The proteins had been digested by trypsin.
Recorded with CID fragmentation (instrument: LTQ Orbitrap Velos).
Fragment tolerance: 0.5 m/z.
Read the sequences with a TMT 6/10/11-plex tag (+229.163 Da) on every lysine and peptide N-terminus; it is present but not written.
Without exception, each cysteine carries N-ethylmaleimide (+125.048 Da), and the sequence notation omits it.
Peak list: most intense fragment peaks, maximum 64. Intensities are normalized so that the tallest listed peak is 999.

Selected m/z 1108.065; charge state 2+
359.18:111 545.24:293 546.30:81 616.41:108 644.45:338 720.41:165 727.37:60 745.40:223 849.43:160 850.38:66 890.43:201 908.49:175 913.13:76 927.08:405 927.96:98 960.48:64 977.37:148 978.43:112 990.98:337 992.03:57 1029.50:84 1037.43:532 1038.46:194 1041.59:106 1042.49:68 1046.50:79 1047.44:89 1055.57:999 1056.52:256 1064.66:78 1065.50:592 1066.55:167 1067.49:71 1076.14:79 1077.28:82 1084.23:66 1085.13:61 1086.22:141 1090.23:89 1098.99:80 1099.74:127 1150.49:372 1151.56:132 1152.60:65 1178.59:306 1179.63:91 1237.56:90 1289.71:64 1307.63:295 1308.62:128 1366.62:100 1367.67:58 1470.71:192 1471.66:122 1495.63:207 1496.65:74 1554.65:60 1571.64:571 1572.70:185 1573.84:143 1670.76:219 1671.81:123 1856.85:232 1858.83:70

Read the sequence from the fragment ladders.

The precursor appears at m/z 1108.065 with charge 2+; its neutral mass is 2214.115 Da.

y-ion ladder, read starting at the C-terminus, from H2O plus a proton (19.018):
y? 720.41: +701.39 = a gap, left open
y? 849.43: +129.02 = E
y? 978.43: +129.00 = E
y? 1065.50: +87.07 = S
y? 1178.59: +113.09 = L/I
y? 1307.63: +129.04 = E
y? 1470.71: +163.08 = Y
y? 1571.64: +100.93 = T
y? 1670.76: +99.12 = V
y? 1856.85: +186.09 = W
MH+ exceeds the last y ion by 358.27, corresponding to E with the terminal +229.16

In the b series, reading runs from the N-terminus and begins at a proton (1.007):
b1 359.18: +358.17 = E with the terminal +229.16
b2 545.24: +186.06 = W
b3 644.45: +99.21 = V
b4 745.40: +100.95 = T
b5 908.49: +163.09 = Y
b6 1037.43: +128.94 = E
b7 1150.49: +113.06 = L/I
b8 1237.56: +87.07 = S
b9 1366.62: +129.06 = E
b10 1495.63: +129.01 = E
Delta (MH+ - H2O - last b): 701.48 = a gap, left open

Reading, N- to C-terminus: EWVTYELSEE{701.39} (unresolved stretches are given as masses). L is written for L/I.

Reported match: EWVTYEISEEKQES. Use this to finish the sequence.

Gap 701.39 -> K(tmt)QES (701.391)
Its calculated mass is 2214.110 Da, and the precursor gives 2214.115.

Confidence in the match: firm
Ions assigned: b1 359.18; b2 545.24; b2+i 546.30; a3 616.41; b3 644.45; y4 720.41; b4-H2O 727.37; b4 745.40; y5 849.43; y5+i 850.38; b5-H2O 890.43; b5 908.49; b11^2 927.08; y6-H2O 960.48; y6 978.43; b12^2 990.98; b6 1037.43; b6+i 1038.46; b13-H2O^2 1046.50; y7-H2O 1047.44; b13^2 1055.57; y7 1065.50; y7+i 1066.55; prec-H2O^2 1098.99; b7 1150.49; b7+i 1151.56; y8 1178.59; y8+i 1179.63; b8 1237.56; y9-H2O 1289.71; y9 1307.63; y9+i 1308.62; b9 1366.62; b9+i 1367.67; y10 1470.71; y10+i 1471.66; b10 1495.63; b10+i 1496.65; y11-NH3 1554.65; y11 1571.64; y11+i 1572.70; y12 1670.76; y12+i 1671.81; y13 1856.85